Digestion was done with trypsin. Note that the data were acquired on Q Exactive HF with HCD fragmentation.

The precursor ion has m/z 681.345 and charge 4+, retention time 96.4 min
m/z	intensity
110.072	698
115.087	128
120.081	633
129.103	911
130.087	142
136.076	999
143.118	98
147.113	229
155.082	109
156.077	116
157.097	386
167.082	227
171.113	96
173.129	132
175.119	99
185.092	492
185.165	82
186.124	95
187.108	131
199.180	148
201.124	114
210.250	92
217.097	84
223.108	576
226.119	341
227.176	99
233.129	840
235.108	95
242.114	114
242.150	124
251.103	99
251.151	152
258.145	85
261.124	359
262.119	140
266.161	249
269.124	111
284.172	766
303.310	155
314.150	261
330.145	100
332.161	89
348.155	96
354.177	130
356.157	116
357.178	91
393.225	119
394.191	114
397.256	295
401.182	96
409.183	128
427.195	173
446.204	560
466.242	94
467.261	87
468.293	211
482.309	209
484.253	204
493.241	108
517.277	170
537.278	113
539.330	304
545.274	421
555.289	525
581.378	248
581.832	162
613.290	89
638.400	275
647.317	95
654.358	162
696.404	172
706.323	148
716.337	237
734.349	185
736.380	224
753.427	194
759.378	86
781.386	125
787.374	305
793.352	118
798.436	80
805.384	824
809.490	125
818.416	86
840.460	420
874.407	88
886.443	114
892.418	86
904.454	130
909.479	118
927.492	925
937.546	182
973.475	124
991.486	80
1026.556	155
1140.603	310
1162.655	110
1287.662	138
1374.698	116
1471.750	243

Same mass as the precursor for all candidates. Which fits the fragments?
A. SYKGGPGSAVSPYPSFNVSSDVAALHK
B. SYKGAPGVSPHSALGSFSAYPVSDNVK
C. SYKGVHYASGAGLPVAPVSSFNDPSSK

A, sequence SYKGGPGSAVSPYPSFNVSSDVAALHK. For the b and y ions, the match counts are 22 for A, 2 for B and 2 for C.

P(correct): 99%
Ions assigned:
110.072  imm. H
120.081  imm. F
129.103  y1-H2O
130.087  y1-NH3
136.076  imm. Y
143.118  int. AV-CO
147.113  y1
155.082  int. GP
157.097  int. SP-CO
167.082  int. SP-H2O
171.113  int. AV
185.092  int. SP
186.124  int. KG
187.108  int. VS
217.097  int. SF-H2O
223.108  a2
233.129  int. PY-CO
235.108  int. SF
242.114  int. PGS
242.150  int. VAA
251.103  b2
251.151  int. LH
258.145  int. SAV
261.124  int. PY
262.119  int. FN
266.161  y2-H2O
269.124  int. GGPG
284.172  y2
314.150  int. PSF-H2O
330.145  int. SPY-H2O
332.161  int. PSF
348.155  int. SPY
357.178  int. DVAA
393.225  int. AALH
394.191  b9-H2O²⁺
397.256  y3
446.204  int. PSFN
468.293  y4
493.241  b5
539.330  y5
545.274  int. PSFNV
638.400  y6
647.317  b7
706.323  int. PYPSFN
716.337  b8-H2O
734.349  b8
736.380  y14²⁺
753.427  y7
787.374  b9-H2O
805.384  b9
840.460  y8
886.443  b10-H2O
904.454  b10
909.479  y9-H2O
927.492  y9
973.475  b11-H2O
991.486  b11
1026.556  y10
1140.603  y11
1287.662  y12
1374.698  y13
1471.750  y14